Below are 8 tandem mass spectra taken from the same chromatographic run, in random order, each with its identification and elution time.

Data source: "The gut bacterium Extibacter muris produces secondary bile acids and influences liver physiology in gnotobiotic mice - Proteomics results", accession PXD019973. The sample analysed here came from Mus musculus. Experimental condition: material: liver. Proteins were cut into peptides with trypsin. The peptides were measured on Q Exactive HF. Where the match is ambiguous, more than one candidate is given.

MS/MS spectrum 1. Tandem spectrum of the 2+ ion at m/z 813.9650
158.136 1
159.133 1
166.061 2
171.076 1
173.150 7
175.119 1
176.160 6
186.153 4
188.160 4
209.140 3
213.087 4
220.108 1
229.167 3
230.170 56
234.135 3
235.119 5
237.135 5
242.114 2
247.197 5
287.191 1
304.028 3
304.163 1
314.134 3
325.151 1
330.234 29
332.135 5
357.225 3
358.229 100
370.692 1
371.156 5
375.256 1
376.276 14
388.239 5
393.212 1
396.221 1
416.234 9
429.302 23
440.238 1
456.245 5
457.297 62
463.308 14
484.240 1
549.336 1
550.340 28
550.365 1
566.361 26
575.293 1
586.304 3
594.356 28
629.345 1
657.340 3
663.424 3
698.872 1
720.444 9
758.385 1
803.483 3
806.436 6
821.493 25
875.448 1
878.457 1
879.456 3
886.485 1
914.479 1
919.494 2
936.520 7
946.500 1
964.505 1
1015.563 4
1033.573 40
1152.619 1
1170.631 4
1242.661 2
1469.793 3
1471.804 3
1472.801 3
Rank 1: (tmt)-QVHPDTGISSK(tmt)
Posterior probability: 0.99
Marked peaks: {"358.229": "b1", "457.297": "b2", "230.170": "whole tag", "1033.573": "y8", "330.234": "a1", "594.356": "b3", "550.340": "y3", "566.361": "a3", "821.493": "y6", "429.302": "a2", "463.308": "y2", "376.276": "y1", "720.444": "y5", "936.520": "y7", "806.436": "b5", "235.119": "internal HP", "237.135": "internal VH", "371.156": "internal PDTG", "1015.563": "y8-H2O", "1170.631": "y9", "213.087": "internal PD", "314.134": "internal PDT", "663.424": "y4", "209.140": "internal VH-CO", "803.483": "y6-H2O", "919.494": "y7-NH3", "946.500": "b7-H2O", "484.240": "internal PDTGI", "964.505": "b7", "1152.619": "y9-H2O"}
Eluted at 36.7 min

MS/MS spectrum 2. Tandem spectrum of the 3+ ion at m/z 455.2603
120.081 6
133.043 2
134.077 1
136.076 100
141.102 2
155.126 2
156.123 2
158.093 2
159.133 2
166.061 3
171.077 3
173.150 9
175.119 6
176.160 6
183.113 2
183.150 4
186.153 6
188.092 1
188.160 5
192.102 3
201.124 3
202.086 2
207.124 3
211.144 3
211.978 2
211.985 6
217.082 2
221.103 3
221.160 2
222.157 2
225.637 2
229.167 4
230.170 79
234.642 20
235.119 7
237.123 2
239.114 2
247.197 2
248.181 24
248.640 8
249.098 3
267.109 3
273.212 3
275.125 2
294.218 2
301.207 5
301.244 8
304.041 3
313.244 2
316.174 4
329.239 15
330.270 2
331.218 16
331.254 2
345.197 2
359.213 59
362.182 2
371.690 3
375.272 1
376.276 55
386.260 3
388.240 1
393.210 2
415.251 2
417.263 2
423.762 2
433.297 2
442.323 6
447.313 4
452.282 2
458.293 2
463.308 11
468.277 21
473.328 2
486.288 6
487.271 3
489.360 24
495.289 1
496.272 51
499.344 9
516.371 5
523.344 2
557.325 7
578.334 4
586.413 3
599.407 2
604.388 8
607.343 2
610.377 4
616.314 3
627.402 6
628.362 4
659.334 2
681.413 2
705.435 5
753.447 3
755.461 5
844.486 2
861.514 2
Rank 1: (tmt)-EHYTDLK(tmt)
Posterior probability: 0.99
Marked peaks: {"136.076": "imm Y", "230.170": "whole tag", "359.213": "b1", "376.276": "y1", "496.272": "b2", "489.360": "y2", "468.277": "a2", "331.218": "a1", "604.388": "y3", "248.640": "b2++", "705.435": "y4", "371.690": "b4-H2O++", "659.334": "b3", "217.082": "internal TD"}
Eluted at 40.3 min

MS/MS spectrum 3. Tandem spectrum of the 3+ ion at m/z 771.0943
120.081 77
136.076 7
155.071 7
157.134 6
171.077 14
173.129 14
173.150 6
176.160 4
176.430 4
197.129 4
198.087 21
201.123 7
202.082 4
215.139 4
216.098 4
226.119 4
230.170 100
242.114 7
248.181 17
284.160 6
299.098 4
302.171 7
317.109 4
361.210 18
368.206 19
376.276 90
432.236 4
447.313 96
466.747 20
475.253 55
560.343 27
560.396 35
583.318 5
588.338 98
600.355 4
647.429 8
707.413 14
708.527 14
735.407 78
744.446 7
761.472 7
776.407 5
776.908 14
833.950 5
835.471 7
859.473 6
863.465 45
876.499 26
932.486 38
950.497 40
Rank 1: (tmt)-MNLFQSITSALDNSLAK(tmt)
Posterior probability: 0.99
Marked peaks: {"230.170": "whole tag", "588.338": "b3", "447.313": "y2", "376.276": "y1", "735.407": "b4", "120.081": "imm F", "475.253": "b2", "863.465": "b5", "950.497": "b6", "932.486": "b6-H2O", "560.396": "y3", "560.343": "a3", "876.499": "y6", "198.087": "internal QS-H2O", "361.210": "b1", "707.413": "a4", "173.129": "internal SI-CO", "647.429": "y4", "744.446": "y5-NH3", "761.472": "y5", "835.471": "a5", "201.123": "internal SI", "302.171": "internal SIT", "284.160": "internal SIT-H2O", "859.473": "y6-NH3", "215.139": "internal IT", "317.109": "internal DNS", "197.129": "internal IT-H2O", "299.098": "internal DNS-H2O", "202.082": "internal NS", "216.098": "internal QS"}
Eluted at 115.4 min

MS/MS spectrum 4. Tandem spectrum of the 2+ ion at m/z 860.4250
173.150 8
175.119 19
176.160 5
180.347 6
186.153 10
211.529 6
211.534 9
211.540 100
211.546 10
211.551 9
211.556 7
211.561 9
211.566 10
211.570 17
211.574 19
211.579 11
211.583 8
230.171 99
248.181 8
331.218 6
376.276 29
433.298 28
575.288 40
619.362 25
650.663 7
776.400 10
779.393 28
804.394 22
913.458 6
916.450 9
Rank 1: (tmt)-TEDTQHC(cam)GEGK(tmt)
Posterior probability: 0.99
Marked peaks: {"230.171": "whole tag", "575.288": "b3", "376.276": "y1", "779.393": "y5", "433.298": "y2", "619.362": "y4", "804.394": "b5", "776.400": "a5", "916.450": "y6", "331.218": "b1"}
Eluted at 22.7 min

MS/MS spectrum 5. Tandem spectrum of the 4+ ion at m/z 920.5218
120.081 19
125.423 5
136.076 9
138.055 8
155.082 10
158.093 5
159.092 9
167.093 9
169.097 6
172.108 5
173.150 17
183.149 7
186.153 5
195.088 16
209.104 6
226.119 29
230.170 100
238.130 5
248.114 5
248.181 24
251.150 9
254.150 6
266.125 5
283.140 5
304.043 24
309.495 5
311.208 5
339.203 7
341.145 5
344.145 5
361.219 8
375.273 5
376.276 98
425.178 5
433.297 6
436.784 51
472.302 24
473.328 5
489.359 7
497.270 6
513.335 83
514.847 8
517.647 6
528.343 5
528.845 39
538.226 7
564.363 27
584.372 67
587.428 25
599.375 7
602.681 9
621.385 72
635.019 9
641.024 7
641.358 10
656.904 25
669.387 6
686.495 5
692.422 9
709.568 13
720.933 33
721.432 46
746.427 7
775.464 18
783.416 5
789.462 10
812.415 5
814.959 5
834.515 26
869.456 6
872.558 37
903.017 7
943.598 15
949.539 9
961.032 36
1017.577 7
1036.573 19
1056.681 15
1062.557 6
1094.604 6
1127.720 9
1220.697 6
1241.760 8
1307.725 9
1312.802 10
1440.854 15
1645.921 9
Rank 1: (tmt)-K(tmt)VADALANAAGHLDDLPGALSALSDLHAHK(tmt)
Posterior probability: 0.99
Marked peaks: {"230.170": "whole tag", "376.276": "y1", "513.335": "y2", "621.385": "b8++", "584.372": "y3", "436.784": "b4++", "721.432": "y4", "528.845": "b6++", "872.558": "b4", "961.032": "b15++", "720.933": "b11++", "226.119": "internal PGA", "564.363": "b7++", "834.515": "y5", "587.428": "b1", "656.904": "b9++", "472.302": "b5++", "1036.573": "y7", "195.088": "internal GH", "1056.681": "b6", "943.598": "b5", "1440.854": "b11", "155.082": "internal PG", "641.358": "b15+++ isotope", "1312.802": "b9", "789.462": "b12++", "251.150": "internal HL", "949.539": "y6", "602.681": "b14+++", "1307.725": "y10", "1645.921": "y14", "692.422": "b10++", "167.093": "internal GH-CO", "1127.720": "b7", "361.219": "y4++", "1241.760": "b8", "746.427": "y12++", "641.024": "b15+++", "339.203": "internal LPGA", "1017.577": "b16++", "1094.604": "b18++", "209.104": "internal HA", "1220.697": "y9", "497.270": "internal PGALSA", "814.959": "y14-NH3++", "686.495": "b2", "344.145": "internal LDD", "266.125": "internal AGH"}
Eluted at 102.5 min

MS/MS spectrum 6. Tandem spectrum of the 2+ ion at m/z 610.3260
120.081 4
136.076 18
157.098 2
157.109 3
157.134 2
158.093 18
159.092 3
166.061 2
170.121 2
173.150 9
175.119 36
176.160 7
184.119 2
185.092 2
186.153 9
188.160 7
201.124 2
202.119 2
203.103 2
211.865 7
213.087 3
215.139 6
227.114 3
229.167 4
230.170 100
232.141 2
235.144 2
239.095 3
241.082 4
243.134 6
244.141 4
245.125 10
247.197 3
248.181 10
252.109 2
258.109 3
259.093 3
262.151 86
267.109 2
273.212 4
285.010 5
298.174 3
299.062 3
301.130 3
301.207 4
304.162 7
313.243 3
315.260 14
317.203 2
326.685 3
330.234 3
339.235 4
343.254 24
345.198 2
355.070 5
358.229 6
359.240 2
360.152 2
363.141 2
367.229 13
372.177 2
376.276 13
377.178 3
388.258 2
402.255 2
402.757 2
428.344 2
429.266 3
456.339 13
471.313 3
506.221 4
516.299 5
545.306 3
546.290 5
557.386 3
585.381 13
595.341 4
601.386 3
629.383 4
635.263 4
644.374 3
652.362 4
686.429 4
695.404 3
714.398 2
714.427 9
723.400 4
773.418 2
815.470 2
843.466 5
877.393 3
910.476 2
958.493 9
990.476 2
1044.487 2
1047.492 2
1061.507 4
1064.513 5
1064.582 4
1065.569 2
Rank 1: (tmt)-LLEEEDSR
Posterior probability: 0.90
Marked peaks: {"230.170": "whole tag", "262.151": "y2", "175.119": "y1", "343.254": "b1", "158.093": "y1-NH3", "315.260": "a1", "585.381": "b3", "456.339": "b2", "245.125": "y2-NH3", "714.427": "b4", "958.493": "b6", "843.466": "b5", "506.221": "y4", "244.141": "y2-H2O", "686.429": "a4", "635.263": "y5", "377.178": "y3", "877.393": "y7", "557.386": "a3", "157.109": "y1-H2O", "815.470": "a5", "360.152": "y3-NH3", "372.177": "internal LEE", "428.344": "a2"}
Probable co-eluting peptide: (tmt)-HIDGAYVYHNEHEVGEAIR (4+), giving y3 359.240, y5 545.306, b3 595.341, y6 644.374, b4 652.362, b5 723.400, y7 773.418, y8 910.476
Eluted at 48.2 min

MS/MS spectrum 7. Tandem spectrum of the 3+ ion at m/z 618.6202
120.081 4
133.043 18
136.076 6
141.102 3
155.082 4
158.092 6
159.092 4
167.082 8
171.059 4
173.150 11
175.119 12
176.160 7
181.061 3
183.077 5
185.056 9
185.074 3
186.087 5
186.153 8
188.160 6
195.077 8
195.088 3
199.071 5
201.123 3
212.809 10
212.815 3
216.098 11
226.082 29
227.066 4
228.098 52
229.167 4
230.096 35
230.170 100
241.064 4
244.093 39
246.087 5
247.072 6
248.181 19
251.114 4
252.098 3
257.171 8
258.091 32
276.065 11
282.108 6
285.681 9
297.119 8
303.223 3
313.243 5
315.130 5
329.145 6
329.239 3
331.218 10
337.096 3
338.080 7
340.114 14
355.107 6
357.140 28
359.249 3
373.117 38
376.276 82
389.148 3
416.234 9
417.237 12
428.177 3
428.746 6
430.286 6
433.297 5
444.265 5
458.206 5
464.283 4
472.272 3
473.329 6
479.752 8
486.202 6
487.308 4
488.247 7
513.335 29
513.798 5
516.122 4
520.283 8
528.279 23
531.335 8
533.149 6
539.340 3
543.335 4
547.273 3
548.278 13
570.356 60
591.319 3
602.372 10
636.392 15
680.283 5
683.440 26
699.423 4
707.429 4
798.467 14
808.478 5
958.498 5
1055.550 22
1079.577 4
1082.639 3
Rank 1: (ac)-ANEANPC(cam)PC(cam)DIGHK(tmt)
Posterior probability: 0.99
Marked peaks: {"230.170": "whole tag", "376.276": "y1", "570.356": "y3", "228.098": "b2", "373.117": "internal PC(cam)D", "513.335": "y2", "357.140": "b3", "683.440": "y4", "528.279": "y7++", "1055.550": "y7", "133.043": "imm C(cam)", "798.467": "y5", "340.114": "b3-NH3", "285.681": "y3++", "297.119": "internal NEA-H2O", "479.752": "y6++", "257.171": "y2++", "329.145": "a3", "486.202": "internal PC(cam)DI", "533.149": "internal C(cam)PC(cam)D", "315.130": "internal NEA", "958.498": "y6", "680.283": "internal PC(cam)DIGH", "359.249": "y1-NH3", "428.177": "b4", "389.148": "internal C(cam)DI"}
Eluted at 47.0 min

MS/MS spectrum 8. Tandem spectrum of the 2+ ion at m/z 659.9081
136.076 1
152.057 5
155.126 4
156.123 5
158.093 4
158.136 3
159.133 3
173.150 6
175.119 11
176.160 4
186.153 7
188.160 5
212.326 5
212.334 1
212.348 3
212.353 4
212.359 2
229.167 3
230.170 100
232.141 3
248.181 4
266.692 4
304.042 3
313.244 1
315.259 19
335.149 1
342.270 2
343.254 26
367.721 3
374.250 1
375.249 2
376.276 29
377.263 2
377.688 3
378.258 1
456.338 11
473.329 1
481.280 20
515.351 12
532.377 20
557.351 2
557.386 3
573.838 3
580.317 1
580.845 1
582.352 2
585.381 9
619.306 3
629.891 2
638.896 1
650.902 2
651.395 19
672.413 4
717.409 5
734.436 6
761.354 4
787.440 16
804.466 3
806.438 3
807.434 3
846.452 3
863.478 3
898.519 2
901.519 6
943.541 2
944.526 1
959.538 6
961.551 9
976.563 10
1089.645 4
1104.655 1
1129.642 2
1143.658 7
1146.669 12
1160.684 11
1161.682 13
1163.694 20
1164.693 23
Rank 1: (tmt)-ILESDRK(tmt)
Posterior probability: 0.99
Marked peaks: {"230.170": "whole tag", "376.276": "y1", "343.254": "b1", "532.377": "y2", "315.259": "a1", "651.395": "p-NH3++", "787.440": "b5", "515.351": "y2-NH3", "456.338": "b2", "976.563": "y6", "585.381": "b3", "959.538": "y6-NH3", "734.436": "y4", "717.409": "y4-NH3", "672.413": "b4", "863.478": "y5", "846.452": "y5-NH3", "367.721": "y4++", "557.386": "a3", "943.541": "b6", "650.902": "p-H2O++"}
Eluted at 40.0 min